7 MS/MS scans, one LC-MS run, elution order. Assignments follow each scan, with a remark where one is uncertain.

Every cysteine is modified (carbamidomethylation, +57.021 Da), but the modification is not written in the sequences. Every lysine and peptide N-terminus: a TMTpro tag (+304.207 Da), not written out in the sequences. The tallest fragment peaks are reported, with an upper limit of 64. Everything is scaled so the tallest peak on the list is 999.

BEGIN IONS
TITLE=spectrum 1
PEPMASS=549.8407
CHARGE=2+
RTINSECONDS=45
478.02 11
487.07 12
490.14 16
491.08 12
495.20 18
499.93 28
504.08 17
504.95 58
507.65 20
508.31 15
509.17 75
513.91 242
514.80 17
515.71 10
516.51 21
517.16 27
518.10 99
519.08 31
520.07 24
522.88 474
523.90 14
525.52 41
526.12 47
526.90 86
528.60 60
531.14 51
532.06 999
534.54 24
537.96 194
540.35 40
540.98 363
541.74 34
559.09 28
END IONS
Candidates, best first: no confident match

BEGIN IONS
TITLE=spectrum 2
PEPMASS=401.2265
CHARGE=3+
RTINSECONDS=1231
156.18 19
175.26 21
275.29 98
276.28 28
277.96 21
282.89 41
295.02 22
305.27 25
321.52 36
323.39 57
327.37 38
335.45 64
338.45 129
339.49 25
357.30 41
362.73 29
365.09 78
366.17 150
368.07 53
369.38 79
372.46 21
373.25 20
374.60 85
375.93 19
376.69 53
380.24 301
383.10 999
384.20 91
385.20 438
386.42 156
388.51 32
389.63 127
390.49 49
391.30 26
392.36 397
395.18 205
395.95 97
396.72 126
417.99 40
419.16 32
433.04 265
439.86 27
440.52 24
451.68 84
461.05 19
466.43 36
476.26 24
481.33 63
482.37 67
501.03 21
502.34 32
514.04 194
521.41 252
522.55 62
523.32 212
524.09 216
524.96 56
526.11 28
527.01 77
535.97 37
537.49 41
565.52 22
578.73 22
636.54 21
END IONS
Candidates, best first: no reliable match

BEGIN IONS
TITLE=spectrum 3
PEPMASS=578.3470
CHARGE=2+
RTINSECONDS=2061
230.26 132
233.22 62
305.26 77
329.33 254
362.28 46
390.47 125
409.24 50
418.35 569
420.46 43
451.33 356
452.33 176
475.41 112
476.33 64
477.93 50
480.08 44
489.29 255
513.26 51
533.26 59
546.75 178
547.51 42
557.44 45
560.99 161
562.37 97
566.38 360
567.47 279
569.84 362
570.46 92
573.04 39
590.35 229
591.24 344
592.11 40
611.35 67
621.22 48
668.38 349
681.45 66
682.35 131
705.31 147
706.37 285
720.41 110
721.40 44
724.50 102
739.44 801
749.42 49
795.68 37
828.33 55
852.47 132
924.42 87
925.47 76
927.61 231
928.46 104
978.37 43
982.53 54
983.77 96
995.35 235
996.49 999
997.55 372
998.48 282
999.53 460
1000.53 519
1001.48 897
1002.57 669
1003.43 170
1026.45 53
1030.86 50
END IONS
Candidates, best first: unknown

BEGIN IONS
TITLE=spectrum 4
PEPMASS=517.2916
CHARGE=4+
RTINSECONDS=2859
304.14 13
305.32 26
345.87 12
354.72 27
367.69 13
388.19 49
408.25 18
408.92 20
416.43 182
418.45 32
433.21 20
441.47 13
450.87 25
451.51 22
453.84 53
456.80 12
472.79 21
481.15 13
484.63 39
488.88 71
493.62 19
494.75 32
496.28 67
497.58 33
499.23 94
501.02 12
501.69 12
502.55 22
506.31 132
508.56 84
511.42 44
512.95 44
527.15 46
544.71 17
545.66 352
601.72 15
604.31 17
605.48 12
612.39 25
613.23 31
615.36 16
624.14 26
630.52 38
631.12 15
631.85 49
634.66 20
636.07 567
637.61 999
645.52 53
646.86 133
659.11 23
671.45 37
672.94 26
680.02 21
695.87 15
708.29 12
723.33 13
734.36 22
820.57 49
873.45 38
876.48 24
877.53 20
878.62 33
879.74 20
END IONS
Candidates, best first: none found

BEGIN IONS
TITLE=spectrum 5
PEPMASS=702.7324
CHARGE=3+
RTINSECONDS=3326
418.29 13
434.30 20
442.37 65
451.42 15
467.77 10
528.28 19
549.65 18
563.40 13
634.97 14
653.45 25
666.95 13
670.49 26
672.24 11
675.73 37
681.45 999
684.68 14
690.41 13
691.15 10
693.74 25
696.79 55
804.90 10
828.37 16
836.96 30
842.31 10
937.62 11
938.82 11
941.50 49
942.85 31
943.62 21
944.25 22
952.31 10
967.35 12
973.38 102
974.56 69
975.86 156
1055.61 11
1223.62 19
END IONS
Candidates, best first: {"EWAM[+15.9949]NVGDKK": 0.90}
Formula: C75[13C]21H155N17[15N]6O26S
Bond coverage: 2 of 9
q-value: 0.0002
Taxon: Homo sapiens
Residues whose order the peaks leave open: W2-D8
Fragment matches:
442.37 → y2 2+
836.96 → y9 2+
434.30 → b1
696.79 → precursor-H2O 3+

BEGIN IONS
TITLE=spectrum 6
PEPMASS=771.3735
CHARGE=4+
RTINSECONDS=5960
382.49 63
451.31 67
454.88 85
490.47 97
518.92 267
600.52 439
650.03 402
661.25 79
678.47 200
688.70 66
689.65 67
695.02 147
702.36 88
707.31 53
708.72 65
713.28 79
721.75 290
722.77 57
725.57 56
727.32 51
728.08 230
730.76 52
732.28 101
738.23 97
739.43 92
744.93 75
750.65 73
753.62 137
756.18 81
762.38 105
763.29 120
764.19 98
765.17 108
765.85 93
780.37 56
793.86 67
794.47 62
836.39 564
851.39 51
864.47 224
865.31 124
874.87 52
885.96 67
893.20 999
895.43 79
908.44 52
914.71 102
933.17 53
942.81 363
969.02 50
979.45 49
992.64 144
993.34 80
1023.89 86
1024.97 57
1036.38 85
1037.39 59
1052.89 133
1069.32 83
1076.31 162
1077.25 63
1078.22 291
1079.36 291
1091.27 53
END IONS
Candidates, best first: {"ICCIGAGYVGGPTCSVIAHMCPEIR": 0.90}
Formula: C124[13C]7H213N35[15N]2O38S5
Bond coverage: 10 of 24
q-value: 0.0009
Taxon: Homo sapiens
Residues whose order the peaks leave open: I1-C3, P12-C14, S15-R25
Fragment matches:
836.39 → y14 2+
864.47 → y15 2+
893.20 → y16 2+
942.81 → y17 2+
1023.89 → y18 2+
1052.89 → y19 2+
702.36 → y19 3+
738.23 → b3
851.39 → b4
908.44 → b5
979.45 → b6
1036.38 → b7
600.52 → b8 2+
650.03 → b9 2+
885.96 → b14 2+
1037.39 → b7 isotope

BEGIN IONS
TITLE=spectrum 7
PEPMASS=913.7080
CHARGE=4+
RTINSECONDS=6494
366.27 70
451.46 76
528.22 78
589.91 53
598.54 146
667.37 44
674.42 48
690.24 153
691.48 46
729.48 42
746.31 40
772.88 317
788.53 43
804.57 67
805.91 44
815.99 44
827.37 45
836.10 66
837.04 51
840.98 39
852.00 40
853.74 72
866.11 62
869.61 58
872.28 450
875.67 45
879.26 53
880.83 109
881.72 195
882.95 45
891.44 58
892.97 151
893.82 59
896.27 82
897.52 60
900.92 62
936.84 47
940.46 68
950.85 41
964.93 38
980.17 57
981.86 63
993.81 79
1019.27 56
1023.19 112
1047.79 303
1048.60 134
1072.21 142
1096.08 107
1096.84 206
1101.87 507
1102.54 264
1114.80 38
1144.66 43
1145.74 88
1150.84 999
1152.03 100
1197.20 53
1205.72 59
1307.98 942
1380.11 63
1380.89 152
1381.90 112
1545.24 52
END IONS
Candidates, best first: unidentified

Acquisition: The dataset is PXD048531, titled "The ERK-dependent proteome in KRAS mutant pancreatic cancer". The analysed material came from Homo sapiens. Urea lysis, reduction/alkylation, LysC/trypsin digestion, TMTpro 16-plex labelling, high-pH RP fractionation (24 proteome fractions; Fe-NTA then TiO2 phosphoenrichment), nanoLC C18 120 min on Orbitrap Fusion Lumos, SPS-MS3 for proteome, HCD MS2 for phosphoproteome. Conditions of this sample: material: cultured cells; health: pancreatic ductal adenocarcinoma (KRAS mutant); extract: total peptides (global proteome); multiplexed conditions: SCH772984 1 uM vs vehicle (DMSO), 1 h and 24 h; fraction: 16. The peptides come from proteins digested with trypsin. Mass spectrometer Orbitrap Fusion Lumos, fragmentation CID. The fragment scans are low resolution (about ±0.5 m/z).